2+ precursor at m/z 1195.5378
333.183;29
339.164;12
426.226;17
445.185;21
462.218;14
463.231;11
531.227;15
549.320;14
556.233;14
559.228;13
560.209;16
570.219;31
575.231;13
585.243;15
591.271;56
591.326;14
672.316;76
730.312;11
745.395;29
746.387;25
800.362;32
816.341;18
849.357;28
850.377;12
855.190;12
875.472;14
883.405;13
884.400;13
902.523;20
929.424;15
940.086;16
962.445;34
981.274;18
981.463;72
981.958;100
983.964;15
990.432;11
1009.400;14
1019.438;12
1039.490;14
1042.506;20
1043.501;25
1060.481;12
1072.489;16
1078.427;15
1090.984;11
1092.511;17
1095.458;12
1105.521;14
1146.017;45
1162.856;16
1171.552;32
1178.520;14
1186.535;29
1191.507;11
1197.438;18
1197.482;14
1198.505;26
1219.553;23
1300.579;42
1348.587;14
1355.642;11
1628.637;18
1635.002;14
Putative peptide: (cam)-MQQNIQELEEQLEEEESAR (prob. 75%)
Precursor neutral mass: 2389.061 Da
What each peak is:
  333.18 y3
  445.19 b3
  559.23 b4
  591.27 y5
  672.32 b5
  800.36 b6
  849.36 y7
  929.42 b7
  962.45 y8
  1042.51 b8
  1043.50 b8 isotope
  1072.49 y9-H2O
  1092.51 y18-H2O^2+
  1171.55 b9
  1186.54 p-H2O^2+
  1219.55 y10
  1300.58 b10
  1348.59 y11

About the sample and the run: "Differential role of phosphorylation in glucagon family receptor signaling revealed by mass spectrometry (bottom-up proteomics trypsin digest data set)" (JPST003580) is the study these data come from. Species sampled: Homo sapiens. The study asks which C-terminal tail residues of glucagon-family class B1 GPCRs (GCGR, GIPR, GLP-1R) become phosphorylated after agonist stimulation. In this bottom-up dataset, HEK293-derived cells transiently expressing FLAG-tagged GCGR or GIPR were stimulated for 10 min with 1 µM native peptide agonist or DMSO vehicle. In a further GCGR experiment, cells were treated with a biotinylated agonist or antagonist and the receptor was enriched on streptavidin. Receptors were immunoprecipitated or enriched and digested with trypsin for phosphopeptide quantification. Sample conditions: strain: FreeStyle 293-F; material: cells; treatment: vehicle (DMSO); time: 10 min. The enzyme used for digestion was trypsin.